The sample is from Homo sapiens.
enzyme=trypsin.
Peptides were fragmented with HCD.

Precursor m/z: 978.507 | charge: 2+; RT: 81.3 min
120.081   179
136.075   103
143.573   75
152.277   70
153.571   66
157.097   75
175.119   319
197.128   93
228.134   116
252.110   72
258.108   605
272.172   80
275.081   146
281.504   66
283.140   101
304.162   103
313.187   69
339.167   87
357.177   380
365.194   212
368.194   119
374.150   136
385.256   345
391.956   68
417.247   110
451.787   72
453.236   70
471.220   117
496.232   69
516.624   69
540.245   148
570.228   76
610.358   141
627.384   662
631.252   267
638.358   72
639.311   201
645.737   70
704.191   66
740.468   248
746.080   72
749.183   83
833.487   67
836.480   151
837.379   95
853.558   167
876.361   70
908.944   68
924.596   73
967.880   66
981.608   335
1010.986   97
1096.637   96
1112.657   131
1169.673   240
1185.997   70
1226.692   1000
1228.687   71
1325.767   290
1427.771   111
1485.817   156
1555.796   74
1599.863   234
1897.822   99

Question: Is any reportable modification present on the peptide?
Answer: Yes (carbamylation on the N-terminus and carbamidomethylation on C5).

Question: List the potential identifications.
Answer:
1. [Carbamyl]-DVVNC[Carbamidomethyl]VGGMGALLPLLER (prob. 0.99)

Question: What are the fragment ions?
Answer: 157.097 is int(VG) | 175.119 is y1+ | 258.108 is b2+ | 275.081 is int(NC[Carbamidomethyl]) | 304.162 is y2+ | 313.187 is int(VVN) | 339.167 is b3-H2O+ | 357.177 is b3+ | 374.150 is int(VNC[Carbamidomethyl]) | 417.247 is y3+ | 471.220 is b4+ | 610.358 is y5-NH3+ | 627.384 is y5+ | 631.252 is b5+ | 740.468 is y6+ | 853.558 is y7+ | 924.596 is y8+ | 981.608 is y9+ | 1112.657 is y10+ | 1169.673 is y11+ | 1226.692 is y12+ | 1325.767 is y13+ | 1485.817 is y14+ | 1599.863 is y15+